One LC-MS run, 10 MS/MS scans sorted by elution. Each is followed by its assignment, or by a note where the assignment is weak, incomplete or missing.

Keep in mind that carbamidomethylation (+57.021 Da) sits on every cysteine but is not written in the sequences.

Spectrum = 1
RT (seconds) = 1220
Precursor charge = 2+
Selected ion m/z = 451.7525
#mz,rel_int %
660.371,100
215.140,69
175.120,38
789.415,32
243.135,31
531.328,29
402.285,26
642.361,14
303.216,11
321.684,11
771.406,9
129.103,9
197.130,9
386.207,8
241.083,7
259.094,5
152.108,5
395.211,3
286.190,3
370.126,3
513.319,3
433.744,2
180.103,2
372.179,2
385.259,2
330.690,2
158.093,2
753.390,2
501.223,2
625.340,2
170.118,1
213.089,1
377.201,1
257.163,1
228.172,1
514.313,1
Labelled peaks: y1 +R = 175.120, y2 +K = 303.216, y3 +V = 402.285, y4 +E = 531.328, y5 +E = 660.371, y5++ = 330.690, y6 +E = 789.415, y6++ = 395.211, b2 +LE = 243.135, b3 +E = 372.179, b4 +E = 501.223, y1-NH3 = 158.093, y2-NH3 = 286.190, y3-NH3 = 385.259, y4-H2O = 513.319, y4-H2O++ = 257.163, y5-H2O = 642.361, y5-H2O++ = 321.684, y6-H2O = 771.406, y6-H2O++ = 386.207, a2 = 215.140, int(VK) = 228.172, int(EE-H2O) = 241.083, int(EE) = 259.094
Sequence: LEEEVKR (almost certain)
Species: Homo sapiens

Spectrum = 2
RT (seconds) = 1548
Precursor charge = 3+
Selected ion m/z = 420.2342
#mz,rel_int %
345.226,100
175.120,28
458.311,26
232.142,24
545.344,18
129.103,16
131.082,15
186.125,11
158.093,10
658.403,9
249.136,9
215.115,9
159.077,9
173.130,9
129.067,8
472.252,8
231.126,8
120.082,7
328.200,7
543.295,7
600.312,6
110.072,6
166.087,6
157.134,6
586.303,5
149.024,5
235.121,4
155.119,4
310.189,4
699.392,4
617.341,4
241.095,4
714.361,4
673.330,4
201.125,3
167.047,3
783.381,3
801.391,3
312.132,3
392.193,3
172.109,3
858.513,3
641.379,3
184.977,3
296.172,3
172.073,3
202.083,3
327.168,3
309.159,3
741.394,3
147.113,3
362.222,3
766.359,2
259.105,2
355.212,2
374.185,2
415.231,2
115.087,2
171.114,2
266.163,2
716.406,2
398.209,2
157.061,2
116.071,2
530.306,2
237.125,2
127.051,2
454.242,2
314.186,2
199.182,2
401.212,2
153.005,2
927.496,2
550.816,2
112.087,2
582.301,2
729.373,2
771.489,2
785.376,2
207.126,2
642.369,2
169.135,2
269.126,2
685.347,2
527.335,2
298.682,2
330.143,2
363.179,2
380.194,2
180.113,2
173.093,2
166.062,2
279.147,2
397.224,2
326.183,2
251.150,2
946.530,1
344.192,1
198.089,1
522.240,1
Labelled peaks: y1 +R = 175.120, y2 +G = 232.142, y3 +L = 345.226, y4 +I = 458.311, y5 +S = 545.344, y7 +GN = 716.406, b2 +GA = 129.067, b4 +GK = 314.186, b5 +S = 401.212, b6 +A = 472.252, b7 +A = 543.295, b8 +G = 600.312, b9 +N = 714.361, b10 +S = 801.391, y2-NH3 = 215.115, y3-NH3 = 328.200, y5-H2O = 527.335, y6-H2O = 641.379, y6-NH3 = 642.369, y10-H2O = 927.496, b4-H2O = 296.172, b6-H2O = 454.242, b8-H2O = 582.301, b10-H2O = 783.381, b10-H2O++ = 392.193, a3 = 158.093, int(SA-CO) = 131.082, int(SA) = 159.077, int(LG) = 171.114, int(GN) = 172.073, int(SI-CO) = 173.130, int(GK) = 186.125, int(SI) = 201.125, int(NS) = 202.083, int(GNS-H2O) = 241.095, int(GNS) = 259.105, int(AGNS) = 330.143, int(AGKS) = 344.192, immonium R-NH3 = 112.087
Sequence: GAGKSAAGNSILGR (almost certain)
Species: Homo sapiens

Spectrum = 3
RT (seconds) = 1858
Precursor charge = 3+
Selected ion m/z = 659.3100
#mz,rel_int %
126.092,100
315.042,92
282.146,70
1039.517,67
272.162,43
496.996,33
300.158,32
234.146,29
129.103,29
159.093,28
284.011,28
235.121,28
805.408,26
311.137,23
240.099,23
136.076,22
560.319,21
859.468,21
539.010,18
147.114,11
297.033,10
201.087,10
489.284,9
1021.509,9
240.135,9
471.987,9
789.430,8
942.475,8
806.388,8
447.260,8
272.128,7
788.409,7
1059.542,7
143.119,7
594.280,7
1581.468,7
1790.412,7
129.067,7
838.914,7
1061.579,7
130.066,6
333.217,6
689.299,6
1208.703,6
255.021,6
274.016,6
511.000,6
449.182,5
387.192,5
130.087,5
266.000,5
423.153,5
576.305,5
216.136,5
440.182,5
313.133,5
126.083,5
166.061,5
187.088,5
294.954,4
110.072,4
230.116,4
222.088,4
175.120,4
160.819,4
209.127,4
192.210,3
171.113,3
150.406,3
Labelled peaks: y1 +K = 147.114, y2 +S = 234.146, y3 +V = 333.217, y4 +N = 447.260, y5 +E = 576.305, y7 +TQ = 805.408, y8 +H = 942.475, y9 +P = 1039.517, b1 +(+42.01)-K = 171.113, b2 +E = 300.158, b3 +S = 387.192, y1-H2O = 129.103, y1-NH3 = 130.087, y2-H2O = 216.136, y9-H2O = 1021.509, b2-H2O = 282.146, a1 = 143.119, a2 = 272.162, immonium H = 110.072, immonium Y = 136.076, immonium W = 159.093
Sequence: (+42.01)-KESGWSGYPHTQENVSK (almost certain)
Species: Homo sapiens

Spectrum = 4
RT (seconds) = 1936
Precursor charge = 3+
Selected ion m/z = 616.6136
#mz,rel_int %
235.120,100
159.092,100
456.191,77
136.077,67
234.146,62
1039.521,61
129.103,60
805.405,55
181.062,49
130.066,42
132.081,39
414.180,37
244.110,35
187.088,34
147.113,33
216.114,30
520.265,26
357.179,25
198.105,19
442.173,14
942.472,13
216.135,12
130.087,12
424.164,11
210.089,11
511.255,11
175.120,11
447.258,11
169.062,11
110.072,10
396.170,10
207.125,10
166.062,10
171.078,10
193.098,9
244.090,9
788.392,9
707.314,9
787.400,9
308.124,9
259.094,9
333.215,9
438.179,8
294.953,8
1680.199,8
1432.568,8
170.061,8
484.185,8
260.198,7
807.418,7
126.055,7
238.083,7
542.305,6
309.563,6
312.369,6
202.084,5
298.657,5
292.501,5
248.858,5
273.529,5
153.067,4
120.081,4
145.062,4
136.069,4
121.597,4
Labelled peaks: y1 +K = 147.113, y2 +S = 234.146, y3 +V = 333.215, y4 +N = 447.258, y7 +TQE = 805.405, y8 +H = 942.472, y9 +P = 1039.521, y9++ = 520.265, b2 +(+42.01)-ES = 259.094, y1-H2O = 129.103, y1-NH3 = 130.087, y2-H2O = 216.135, y7-H2O = 787.400, y9-H2O++ = 511.255, b4-H2O = 484.185, int(SGY) = 308.124, int(PHTQEN) = 707.314, immonium H = 110.072, immonium Y = 136.077, immonium W = 159.092
Sequence: (+42.01)-ESGWSGYPHTQENVSK (almost certain)
Species: Homo sapiens

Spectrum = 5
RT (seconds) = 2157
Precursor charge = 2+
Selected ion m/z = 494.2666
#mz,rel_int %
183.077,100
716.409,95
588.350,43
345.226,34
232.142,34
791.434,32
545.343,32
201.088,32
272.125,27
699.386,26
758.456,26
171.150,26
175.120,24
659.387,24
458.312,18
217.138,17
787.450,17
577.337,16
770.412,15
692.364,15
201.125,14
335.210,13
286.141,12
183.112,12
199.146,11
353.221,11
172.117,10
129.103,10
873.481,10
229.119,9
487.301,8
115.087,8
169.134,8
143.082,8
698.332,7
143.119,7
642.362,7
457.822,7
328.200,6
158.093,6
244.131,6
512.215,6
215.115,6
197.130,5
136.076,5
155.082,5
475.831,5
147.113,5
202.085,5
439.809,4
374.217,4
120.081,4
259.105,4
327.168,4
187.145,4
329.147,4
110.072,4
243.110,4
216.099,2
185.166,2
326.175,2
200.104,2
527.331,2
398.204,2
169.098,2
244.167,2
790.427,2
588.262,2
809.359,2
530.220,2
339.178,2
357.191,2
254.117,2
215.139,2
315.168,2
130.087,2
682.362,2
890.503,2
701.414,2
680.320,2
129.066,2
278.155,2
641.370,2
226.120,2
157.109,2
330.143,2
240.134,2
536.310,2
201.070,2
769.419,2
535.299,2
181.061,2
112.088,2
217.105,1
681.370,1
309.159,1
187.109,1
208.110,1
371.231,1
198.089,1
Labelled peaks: y1 +R = 175.120, y2 +G = 232.142, y3 +L = 345.226, y4 +I = 458.312, y5 +S = 545.343, y6 +N = 659.387, y7 +G = 716.409, y8 +A = 787.450, b2 +(+42.01)-SA = 201.088, b3 +A = 272.125, b4 +G = 329.147, b6 +NS = 530.220, y1-H2O = 157.109, y1-NH3 = 158.093, y2-NH3 = 215.115, y3-NH3 = 328.200, y5-H2O = 527.331, y6-H2O = 641.370, y6-NH3 = 642.362, y7-NH3 = 699.386, b2-H2O = 183.077, b3-H2O = 254.117, b6-H2O = 512.215, a3 = 244.131, int(AA-CO) = 115.087, int(AG) = 129.066, int(AA) = 143.082, int(SI-H2O) = 183.112, int(AAG) = 200.104, int(SI) = 201.125, int(NS) = 202.085, int(AGN) = 243.110, int(GNS) = 259.105, int(NSI) = 315.168, int(AGNS) = 330.143, int(SILG) = 371.231, immonium R-NH3 = 112.088
Sequence: (+42.01)-SAAGNSILGR (almost certain)
Species: Homo sapiens

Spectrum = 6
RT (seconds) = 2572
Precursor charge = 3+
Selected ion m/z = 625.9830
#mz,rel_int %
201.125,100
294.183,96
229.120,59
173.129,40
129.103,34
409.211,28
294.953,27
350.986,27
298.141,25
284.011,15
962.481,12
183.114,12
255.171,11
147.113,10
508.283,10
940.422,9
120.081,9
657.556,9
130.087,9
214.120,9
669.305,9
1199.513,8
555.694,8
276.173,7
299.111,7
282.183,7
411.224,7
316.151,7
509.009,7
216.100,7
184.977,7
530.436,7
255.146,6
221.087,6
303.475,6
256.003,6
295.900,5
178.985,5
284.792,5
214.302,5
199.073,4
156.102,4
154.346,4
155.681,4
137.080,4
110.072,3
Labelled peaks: y1 +K = 147.113, y2 +F = 294.183, y3 +N(+0.98) = 409.211, y4 +V = 508.283, y8 = 962.481, b2 +VE = 229.120, b3 +S = 316.151, y1-H2O = 129.103, y1-NH3 = 130.087, y2-H2O = 276.173, b3-H2O = 298.141, b4-H2O = 411.224, a2 = 201.125, int(VN) = 214.120, int(NT) = 216.100, immonium H = 110.072, immonium F = 120.081
Sequence: VESLVNTNGGPYHVN(+0.98)FK (highly likely)
Species: Homo sapiens

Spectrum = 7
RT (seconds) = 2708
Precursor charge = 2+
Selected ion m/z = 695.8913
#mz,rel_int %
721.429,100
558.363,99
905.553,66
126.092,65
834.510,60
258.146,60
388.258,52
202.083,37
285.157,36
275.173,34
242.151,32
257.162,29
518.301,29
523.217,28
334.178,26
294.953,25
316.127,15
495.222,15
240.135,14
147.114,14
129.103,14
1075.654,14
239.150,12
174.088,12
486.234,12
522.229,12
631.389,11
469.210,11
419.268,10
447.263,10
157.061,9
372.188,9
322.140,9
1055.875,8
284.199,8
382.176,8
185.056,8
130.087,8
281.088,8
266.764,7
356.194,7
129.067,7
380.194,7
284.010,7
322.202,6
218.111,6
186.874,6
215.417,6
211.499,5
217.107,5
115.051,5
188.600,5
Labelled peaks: y1 +K = 147.114, y2 +Q = 275.173, y3 +I = 388.258, y5 +GL = 558.363, y6 +Y = 721.429, y7 +L = 834.510, y8 +A = 905.553, y9 +K(+42.01) = 1075.654, b2 +NS = 202.083, b3 +N = 316.127, b4 +K(+42.01) = 486.234, y1-H2O = 129.103, y1-NH3 = 130.087, y2-H2O = 257.162, y2-NH3 = 258.146, b2-NH3 = 185.056, b4-NH3 = 469.210, a2 = 174.088, int(K(+42.01)A) = 242.151, int(GLI) = 284.199, int(NK(+42.01)) = 285.157, int(LYG) = 334.178, int(NK(+42.01)A) = 356.194, int(SNK(+42.01)) = 372.188, int(LYGL) = 447.263, int(K(+42.01)ALY) = 518.301, immonium K(ac)-NH3 = 126.092
Sequence: NSNK(+42.01)ALYGLIQK (almost certain)
Species: Homo sapiens

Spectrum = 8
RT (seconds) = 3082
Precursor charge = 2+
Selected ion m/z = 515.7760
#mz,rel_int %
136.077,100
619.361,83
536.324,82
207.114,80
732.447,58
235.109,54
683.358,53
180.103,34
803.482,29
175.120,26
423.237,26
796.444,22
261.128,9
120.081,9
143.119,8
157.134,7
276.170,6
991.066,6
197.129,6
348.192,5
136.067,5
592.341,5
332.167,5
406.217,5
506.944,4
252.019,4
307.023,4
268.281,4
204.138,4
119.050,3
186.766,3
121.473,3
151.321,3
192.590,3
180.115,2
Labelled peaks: y1 +R = 175.120, y2 +T = 276.170, y3 +F = 423.237, y4 +L = 536.324, y5 +M(+15.99) = 683.358, y6 +I = 796.444, b2 +YA = 235.109, b3 +I = 348.192, y5-CH4SO = 619.361, y6-CH4SO = 732.447, y7-CH4SO = 803.482, a2 = 207.114, int(IM(+15.99)) = 261.128, int(AIM(+15.99)) = 332.167, immonium F = 120.081, immonium Y = 136.077
Sequence: YAIM(+15.99)LFTR (almost certain)
Species: Homo sapiens

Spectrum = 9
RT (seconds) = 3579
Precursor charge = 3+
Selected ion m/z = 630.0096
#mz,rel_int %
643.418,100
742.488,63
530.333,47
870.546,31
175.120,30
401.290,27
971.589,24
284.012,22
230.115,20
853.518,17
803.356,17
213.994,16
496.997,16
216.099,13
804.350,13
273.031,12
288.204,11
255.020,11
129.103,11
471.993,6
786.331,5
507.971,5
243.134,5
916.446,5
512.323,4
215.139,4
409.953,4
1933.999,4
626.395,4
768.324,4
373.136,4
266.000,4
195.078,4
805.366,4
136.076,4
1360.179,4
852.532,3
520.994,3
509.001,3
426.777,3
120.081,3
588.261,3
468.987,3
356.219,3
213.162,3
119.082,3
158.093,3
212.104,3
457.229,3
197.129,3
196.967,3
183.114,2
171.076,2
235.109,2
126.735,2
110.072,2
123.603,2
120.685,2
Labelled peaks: y1 +R = 175.120, y2 +L = 288.204, y3 +L = 401.290, y4 +E = 530.333, y5 +L = 643.418, y6 +V = 742.488, y7 +Q = 870.546, y8 +T = 971.589, b2 +TN = 216.099, b7 = 803.356, b8 +I = 916.446, y1-NH3 = 158.093, y4-H2O = 512.323, y5-NH3 = 626.395, y7-H2O = 852.532, y7-NH3 = 853.518, b7-NH3 = 786.331, int(IT-H2O) = 197.129, int(TQ-H2O) = 212.104, int(VL) = 213.162, int(IT) = 215.139, int(TQ) = 230.115, int(LE) = 243.134, int(LEL) = 356.219, int(DEQ) = 373.136
Sequence: TNSKDEQITQVLELLR selected as M+1 (more likely than not); alternatively TNSKDEQ(+0.98)ITQVLELLR (less likely)
A deamidated peptide is hard to tell from a heavier isotope of the unmodified one.
Species: Homo sapiens

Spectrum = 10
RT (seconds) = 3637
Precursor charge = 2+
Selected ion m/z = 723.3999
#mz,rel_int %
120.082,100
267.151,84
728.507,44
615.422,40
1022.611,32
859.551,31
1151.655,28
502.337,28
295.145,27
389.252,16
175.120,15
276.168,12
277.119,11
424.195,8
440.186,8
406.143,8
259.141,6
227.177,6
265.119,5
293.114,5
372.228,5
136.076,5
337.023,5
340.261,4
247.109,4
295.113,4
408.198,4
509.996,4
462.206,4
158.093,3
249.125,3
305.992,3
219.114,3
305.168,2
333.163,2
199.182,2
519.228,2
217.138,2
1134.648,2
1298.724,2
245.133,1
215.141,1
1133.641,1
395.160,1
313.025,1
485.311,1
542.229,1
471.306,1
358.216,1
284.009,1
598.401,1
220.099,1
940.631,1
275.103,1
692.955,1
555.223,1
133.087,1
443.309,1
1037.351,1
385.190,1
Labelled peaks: y1 +R = 175.120, y2 +T = 276.168, y3 +L = 389.252, y4 +L = 502.337, y5 +I = 615.422, y6 +I = 728.507, y7 +M = 859.551, y8 +Y = 1022.611, y9 +E = 1151.655, y10 +F = 1298.724, b2 +FF = 295.145, y1-NH3 = 158.093, y2-NH3 = 259.141, y3-NH3 = 372.228, y4-NH3 = 485.311, y5-NH3 = 598.401, y9-H2O = 1133.641, a2 = 267.151, int(II-CO) = 199.182, int(LT) = 215.141, int(MI-CO) = 217.138, int(II) = 227.177, int(MI) = 245.133, int(FE-CO) = 249.125, int(EY-CO) = 265.119, int(EY-H2O) = 275.103, int(FE) = 277.119, int(EY) = 293.114, int(YM) = 295.113, int(IIL) = 340.261, int(MII) = 358.216, int(YMI) = 408.198, int(FEY) = 440.186, int(MIIL) = 471.306, immonium F = 120.082, immonium Y = 136.076, y9-H2O M+1 = 1134.648
Sequence: FFEYMIILLTR (almost certain)
Species: Homo sapiens

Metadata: Derived from Homo sapiens. Protease used: trypsin. Fragmented using HCD.